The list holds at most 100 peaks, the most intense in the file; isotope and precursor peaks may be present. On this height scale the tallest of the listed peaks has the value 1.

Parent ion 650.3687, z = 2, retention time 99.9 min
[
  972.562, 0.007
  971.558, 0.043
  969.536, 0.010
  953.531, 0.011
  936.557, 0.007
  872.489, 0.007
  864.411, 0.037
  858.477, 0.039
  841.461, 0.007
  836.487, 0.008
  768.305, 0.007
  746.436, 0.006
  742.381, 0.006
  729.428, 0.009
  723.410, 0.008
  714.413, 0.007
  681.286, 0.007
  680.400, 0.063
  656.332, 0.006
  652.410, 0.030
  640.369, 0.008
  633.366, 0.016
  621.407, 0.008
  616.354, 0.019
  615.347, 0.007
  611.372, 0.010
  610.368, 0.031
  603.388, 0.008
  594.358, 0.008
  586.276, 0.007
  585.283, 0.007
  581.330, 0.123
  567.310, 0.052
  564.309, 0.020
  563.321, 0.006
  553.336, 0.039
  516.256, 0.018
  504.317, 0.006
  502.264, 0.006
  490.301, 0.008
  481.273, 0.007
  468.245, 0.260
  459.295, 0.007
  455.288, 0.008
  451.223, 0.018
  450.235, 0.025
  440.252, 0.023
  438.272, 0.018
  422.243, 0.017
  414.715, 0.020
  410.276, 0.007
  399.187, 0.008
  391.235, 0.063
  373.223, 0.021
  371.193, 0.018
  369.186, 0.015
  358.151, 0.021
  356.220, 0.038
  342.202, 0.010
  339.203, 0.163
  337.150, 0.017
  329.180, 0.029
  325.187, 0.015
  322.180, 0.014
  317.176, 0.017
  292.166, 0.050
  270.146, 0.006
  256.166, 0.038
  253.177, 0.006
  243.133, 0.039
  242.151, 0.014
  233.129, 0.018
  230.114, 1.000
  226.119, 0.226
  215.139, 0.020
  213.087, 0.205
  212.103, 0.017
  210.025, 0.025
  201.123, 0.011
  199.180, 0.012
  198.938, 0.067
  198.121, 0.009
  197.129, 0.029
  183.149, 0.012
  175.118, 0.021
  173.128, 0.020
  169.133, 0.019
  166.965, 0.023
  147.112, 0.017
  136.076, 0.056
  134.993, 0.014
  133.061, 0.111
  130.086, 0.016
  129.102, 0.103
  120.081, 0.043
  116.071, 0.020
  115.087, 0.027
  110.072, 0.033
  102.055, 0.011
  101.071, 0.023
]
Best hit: YKVPQLEIVPN 99%
PTMs: none
Elemental formula: C61H98N14O17
Calculated mass: 1298.7234 Da
Error: -0.5 ppm
Intensity explained: 69%
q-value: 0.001
Observed mass: 1298.723 Da
Peak identities: {"101.07": "imm(Q)", "102.06": "imm(E)", "133.06": "y1", "136.08": "imm(Y)", "169.13": "internal-VP-28", "197.13": "internal-VP", "212.10": "y2-18", "213.09": "y2-17", "215.14": "internal-LE-28", "226.12": "internal-PQ", "230.11": "y2", "242.15": "internal-QL", "243.13": "internal-LE", "292.17": "b2", "325.19": "internal-VPQ", "329.18": "y3", "339.20": "internal-PQL", "342.20": "internal-EIV", "356.22": "internal-LEI", "371.19": "internal-QLE", "373.22": "b3-18", "391.24": "b3", "438.27": "internal-VPQL", "455.29": "internal-LEIV", "468.25": "internal-PQLE", "581.33": "internal-PQLEI", "680.40": "internal-PQLEIV", "729.43": "b6", "858.48": "b7", "971.56": "b8", "972.56": "b8 iso1"}

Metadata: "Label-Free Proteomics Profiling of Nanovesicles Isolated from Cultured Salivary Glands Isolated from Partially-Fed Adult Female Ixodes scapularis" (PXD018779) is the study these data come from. Sample organism: Ixodes scapularis. Recorded for this sample: material: salivary gland extracellular vesicles; time: partially fed adult female, 24 hours ex vivo culture; medium: L15C300 vesicle-free medium; extract: sucrose gradient vesicle fraction. The proteins underwent trypsin digestion. Measured on Q Exactive HF.